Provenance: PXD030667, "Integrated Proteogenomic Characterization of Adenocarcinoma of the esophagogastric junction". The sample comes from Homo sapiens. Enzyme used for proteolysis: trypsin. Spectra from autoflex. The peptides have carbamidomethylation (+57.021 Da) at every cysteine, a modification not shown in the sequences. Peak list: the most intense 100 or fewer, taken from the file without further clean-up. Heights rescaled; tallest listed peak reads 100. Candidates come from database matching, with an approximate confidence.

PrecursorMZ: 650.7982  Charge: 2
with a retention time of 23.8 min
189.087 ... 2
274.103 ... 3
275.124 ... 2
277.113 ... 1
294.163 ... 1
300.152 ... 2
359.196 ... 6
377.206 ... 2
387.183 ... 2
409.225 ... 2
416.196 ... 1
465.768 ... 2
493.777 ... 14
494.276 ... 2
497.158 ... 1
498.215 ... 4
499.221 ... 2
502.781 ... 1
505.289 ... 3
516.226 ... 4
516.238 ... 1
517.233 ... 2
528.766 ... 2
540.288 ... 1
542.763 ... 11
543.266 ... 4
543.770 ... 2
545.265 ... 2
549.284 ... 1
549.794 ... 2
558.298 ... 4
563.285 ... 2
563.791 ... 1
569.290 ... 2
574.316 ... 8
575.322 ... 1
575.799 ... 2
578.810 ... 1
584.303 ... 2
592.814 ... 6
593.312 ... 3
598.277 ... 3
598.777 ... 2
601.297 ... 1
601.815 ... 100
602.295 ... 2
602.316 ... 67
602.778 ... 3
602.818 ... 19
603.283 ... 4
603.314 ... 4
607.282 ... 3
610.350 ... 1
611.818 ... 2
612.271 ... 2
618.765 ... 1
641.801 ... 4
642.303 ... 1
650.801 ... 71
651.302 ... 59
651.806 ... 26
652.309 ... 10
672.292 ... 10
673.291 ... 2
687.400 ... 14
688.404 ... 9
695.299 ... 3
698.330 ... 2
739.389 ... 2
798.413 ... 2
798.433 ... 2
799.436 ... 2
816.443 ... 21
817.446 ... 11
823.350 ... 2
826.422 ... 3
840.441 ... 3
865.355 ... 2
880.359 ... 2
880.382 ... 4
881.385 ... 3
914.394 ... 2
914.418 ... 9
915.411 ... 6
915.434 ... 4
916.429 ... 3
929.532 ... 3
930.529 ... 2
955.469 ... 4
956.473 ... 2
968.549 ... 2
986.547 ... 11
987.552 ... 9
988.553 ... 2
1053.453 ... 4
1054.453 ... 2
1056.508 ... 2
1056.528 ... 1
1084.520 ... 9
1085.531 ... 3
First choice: SEGLEIS[Phospho]KETK
ID confidence: 98%
Other candidates: nothing close
Mods: phosphorylation on S7; Chemical formula: C51H90N13O24P; Monoisotopic mass: 1299.5959 Da; Matched intensity: 86%; Backbone bonds with an ion: 9 of 10; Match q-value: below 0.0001; Protein: Alpha-1,3-mannosyl-glycoprotein 4-beta-N-acetylglucosaminyltransferase A (MGAT4A, Q9UM21); Location: 468-478; Species: Homo sapiens
Fragment matches:
- y3, 377.21
- y4, 505.29
- y5, 672.29
- y7, 914.42
- y9, 1084.52
- y9++, 542.76
- y10++, 607.28
- b3, 274.10
- b4, 387.18
- b5, 516.23
- b9, 1053.45
- y3-H2O, 359.20
- y5-H3PO4, 574.32
- y6-H3PO4, 687.40
- y7-H3PO4, 816.44
- y8-H3PO4, 929.53
- y9-H3PO4, 986.55
- y9-H3PO4++, 493.78
- y10-H3PO4++, 558.30
- y10-H2O++, 598.28
- b5-H2O, 498.22
- b7-H3PO4, 698.33
- b8-H3PO4, 826.42
- b9-H3PO4, 955.47
- b10-H3PO4, 1056.53
- b10-H3PO4++, 528.77
- a2, 189.09
- prec-H3PO4++, 601.82
- prec-H2O++, 641.80
- prec++, 650.80
- int. EGL, 300.15
- y9-H3PO4++ isotope, 494.28
- b5-H2O isotope, 499.22
- b5 isotope, 517.23
- y9++ isotope, 543.27
- y9++ 2nd isotope, 543.77
- y5-H3PO4 isotope, 575.32
- y10-H2O++ isotope, 598.78
- prec-H3PO4++ isotope, 602.32
- prec-H3PO4++ 2nd isotope, 602.82
- prec-H3PO4++ 3rd isotope, 603.31
- prec-H2O++ isotope, 642.30
- prec++ isotope, 651.30
- prec++ 2nd isotope, 651.81
- prec++ 3rd isotope, 652.31
- y5 isotope, 673.29
- y6-H3PO4 isotope, 688.40
- y7-H3PO4 isotope, 817.45
- y8-H3PO4 isotope, 930.53
- b9-H3PO4 isotope, 956.47
- y9-H3PO4 isotope, 987.55
- y9-H3PO4 2nd isotope, 988.55
- b9 isotope, 1054.45
- y9 isotope, 1085.53